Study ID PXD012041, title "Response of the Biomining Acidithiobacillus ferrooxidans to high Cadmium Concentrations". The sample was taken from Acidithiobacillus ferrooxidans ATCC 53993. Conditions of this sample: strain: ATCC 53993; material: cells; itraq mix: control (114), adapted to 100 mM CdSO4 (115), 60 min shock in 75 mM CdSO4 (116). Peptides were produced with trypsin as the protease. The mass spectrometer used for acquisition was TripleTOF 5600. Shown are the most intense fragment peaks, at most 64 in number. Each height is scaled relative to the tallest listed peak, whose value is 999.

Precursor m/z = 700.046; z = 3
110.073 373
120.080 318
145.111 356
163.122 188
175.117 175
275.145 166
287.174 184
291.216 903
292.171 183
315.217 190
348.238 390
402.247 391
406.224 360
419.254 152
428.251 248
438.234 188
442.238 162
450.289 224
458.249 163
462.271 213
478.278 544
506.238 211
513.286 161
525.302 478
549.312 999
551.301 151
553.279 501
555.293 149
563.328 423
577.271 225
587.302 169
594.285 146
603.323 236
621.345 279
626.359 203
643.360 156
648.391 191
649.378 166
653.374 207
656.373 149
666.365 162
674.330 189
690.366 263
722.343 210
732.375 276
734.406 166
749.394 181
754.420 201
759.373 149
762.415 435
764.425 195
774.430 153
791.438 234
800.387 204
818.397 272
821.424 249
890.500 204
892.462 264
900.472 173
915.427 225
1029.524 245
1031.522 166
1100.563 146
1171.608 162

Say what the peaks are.
  291.216 y(1) +K[iTRAQ4plex]
  348.238 y(2) +G
  462.271 y(3) +N
  563.328 y(4) +T
  791.438 y(6) +DI
  890.500 y(7) +V
  892.462 y(16)^2
  315.217 b(2) +[iTRAQ4plex]-GL
  478.278 b(3) +Y
  549.312 b(4) +A
  648.391 b(5) +V
  762.415 b(6) +N
  1171.608 y(11)-H2O
  450.289 a(3)
  120.080 F immonium
  145.111 whole tag

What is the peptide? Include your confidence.
[iTRAQ4plex]-GLYAVNFGGGQVDITNGK[iTRAQ4plex]
Confidence: secure, 99%

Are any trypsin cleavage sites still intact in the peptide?
None were missed.

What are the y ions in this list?
y1, y2, y3, y4, y6, y7 and y16.

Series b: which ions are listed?
b2, b3, b4, b5 and b6.

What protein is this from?
Metalloprotease TldD (DN052_09525, A0A2W1KG02), residues 384 to 401; it is shared, with other genes numbering 1.